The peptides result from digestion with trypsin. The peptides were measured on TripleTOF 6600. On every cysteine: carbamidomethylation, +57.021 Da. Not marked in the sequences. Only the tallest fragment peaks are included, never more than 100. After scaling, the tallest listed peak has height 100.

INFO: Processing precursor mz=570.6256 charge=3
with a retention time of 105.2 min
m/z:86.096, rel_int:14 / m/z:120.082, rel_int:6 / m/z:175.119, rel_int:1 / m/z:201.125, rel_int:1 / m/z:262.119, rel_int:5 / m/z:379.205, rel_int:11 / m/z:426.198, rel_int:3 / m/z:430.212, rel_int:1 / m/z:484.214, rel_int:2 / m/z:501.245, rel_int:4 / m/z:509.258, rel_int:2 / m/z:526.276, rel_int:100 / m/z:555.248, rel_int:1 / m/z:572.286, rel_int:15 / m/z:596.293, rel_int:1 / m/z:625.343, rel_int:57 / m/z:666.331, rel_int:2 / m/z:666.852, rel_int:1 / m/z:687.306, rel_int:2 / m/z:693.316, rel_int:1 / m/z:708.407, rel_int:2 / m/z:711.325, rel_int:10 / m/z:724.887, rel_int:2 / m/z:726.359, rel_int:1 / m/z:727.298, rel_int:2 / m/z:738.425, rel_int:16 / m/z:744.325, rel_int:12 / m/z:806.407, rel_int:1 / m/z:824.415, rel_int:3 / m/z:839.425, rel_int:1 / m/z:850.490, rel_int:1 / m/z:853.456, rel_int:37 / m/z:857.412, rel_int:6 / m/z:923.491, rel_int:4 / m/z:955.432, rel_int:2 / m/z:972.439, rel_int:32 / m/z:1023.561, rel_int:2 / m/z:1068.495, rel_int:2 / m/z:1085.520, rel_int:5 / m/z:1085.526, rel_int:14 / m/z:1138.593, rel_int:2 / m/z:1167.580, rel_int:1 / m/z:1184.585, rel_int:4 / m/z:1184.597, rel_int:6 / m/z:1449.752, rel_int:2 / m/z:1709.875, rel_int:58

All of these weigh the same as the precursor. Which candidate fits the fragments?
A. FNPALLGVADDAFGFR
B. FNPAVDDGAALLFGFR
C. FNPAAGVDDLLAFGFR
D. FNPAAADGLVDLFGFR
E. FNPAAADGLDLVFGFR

Answer: E
b and y ions matched to peaks: 8 for A, 7 for B, 8 for C, 15 for D and 19 for E.

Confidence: 99%
Interpreted peaks: y1 at 175.119 | y3 at 379.205 | y4 at 526.276 | y5 at 625.343 | y6 at 738.425 | y7 at 853.456 | y9 at 1023.561 | y10 at 1138.593 | y14^2 at 724.887 | b2 at 262.119 | b4 at 430.212 | b5 at 501.245 | b6 at 572.286 | b7 at 687.306 | b8 at 744.325 | b9 at 857.412 | b10 at 972.439 | b11 at 1085.526 | b12 at 1184.597 | y4-NH3 at 509.258 | b5-NH3 at 484.214 | b6-NH3 at 555.248 | b8-NH3 at 727.298 | b11-NH3 at 1068.495 | b12-NH3 at 1167.580 | PAAAD internal at 426.198 | imm. L/I at 86.096 | imm. F at 120.082